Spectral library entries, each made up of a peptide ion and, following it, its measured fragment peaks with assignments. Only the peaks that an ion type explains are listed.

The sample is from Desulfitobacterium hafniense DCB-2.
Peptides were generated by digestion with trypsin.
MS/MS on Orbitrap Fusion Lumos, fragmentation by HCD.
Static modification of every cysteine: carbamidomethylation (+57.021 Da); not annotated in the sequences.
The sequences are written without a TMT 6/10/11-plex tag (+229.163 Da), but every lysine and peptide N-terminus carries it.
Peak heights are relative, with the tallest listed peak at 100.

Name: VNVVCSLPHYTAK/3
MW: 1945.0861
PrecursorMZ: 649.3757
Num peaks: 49
110.072 24 H immonium
133.044 12 C(cam) immonium
136.077 6 Y immonium
186.126 4 int. NV-CO
207.126 35 int. PH-CO
214.121 5 int. NV
220.077 2 int. CS-CO
230.062 2 int. CS-H2O
230.173 58 intact tag
235.121 73 int. PH
248.073 4 int. CS
273.137 12 int. HY-CO
301.133 14 int. HY
301.247 13 a(1)
313.190 4 int. NVV
329.242 18 b(1)
376.280 31 y(1)
398.186 7 int. PHY
415.291 2 a(2)
415.745 3 y(5)-H2O^2
424.750 13 y(5)^2
443.287 41 b(2)
447.318 36 y(2)
464.272 2 y(6)-H2O^2
473.221 2 int. NVVC
473.277 6 y(6)^2
514.361 28 a(3)
530.356 5 y(3)-H2O
542.356 100 b(3)
548.367 80 y(3)
613.429 6 a(4)
618.348 5 b(9)^2
641.425 62 b(4)
693.421 6 y(4)-H2O
711.431 100 y(4)
773.462 12 a(5)
801.457 44 b(5)
830.479 2 y(5)-H2O
848.491 26 y(5)
860.494 19 a(6)
870.479 38 b(6)-H2O
888.489 73 b(6)
927.532 3 y(6)-H2O
945.544 34 y(6)
973.579 16 a(7)
983.563 13 b(7)-H2O
1001.574 32 b(7)
1305.688 2 y(9)
1306.694 2 y(9) 13C
Reliability: 0.99